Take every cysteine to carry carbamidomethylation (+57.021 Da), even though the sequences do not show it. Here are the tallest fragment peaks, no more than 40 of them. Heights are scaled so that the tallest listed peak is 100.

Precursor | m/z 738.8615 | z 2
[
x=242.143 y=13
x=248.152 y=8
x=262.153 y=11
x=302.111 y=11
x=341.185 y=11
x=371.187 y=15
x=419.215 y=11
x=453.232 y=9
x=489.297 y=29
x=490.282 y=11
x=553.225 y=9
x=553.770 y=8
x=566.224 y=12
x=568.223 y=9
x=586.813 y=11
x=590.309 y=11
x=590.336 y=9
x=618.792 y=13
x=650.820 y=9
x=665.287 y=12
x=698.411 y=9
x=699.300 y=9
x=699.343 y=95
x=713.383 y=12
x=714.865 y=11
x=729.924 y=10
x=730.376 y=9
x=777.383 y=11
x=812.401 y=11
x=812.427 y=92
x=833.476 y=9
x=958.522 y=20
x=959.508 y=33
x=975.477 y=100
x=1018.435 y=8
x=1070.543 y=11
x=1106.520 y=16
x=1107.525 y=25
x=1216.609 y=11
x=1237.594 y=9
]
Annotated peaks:
699.343 → y7
812.427 → y8
975.477 → y9
1106.520 → y10
553.770 → y10^2
371.187 → b4
665.287 → b6
Possible identities:
  AAVEMYISAGEHAK [90%]
Chemical formula: C64H101N17O21S; Calculated monoisotopic mass: 1475.7079 Da; Precursor mass error: +0.4 ppm; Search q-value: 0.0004; Organism: Mus musculus; Measured neutral mass: 1475.708 Da; Stretches of unproven order: A1-E4, S8-K14

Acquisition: Sampled organism(s): Mus musculus. The study asks which proteins interact with or lie close to the radial spoke 3 protein CFAP91 in mouse testis and sperm. Testis lysates from wild-type mice and from Cfap91 knockout mice rescued with a CFAP91-BioID2-3xFLAG transgene were immunoprecipitated with anti-FLAG. Sperm from the same genotypes were biotin-labelled and streptavidin pull-downs were analysed by LC-MS/MS. Recorded for this sample: method: nanoLC-MS/MS, timsTOF Pro. Digestion enzyme: trypsin.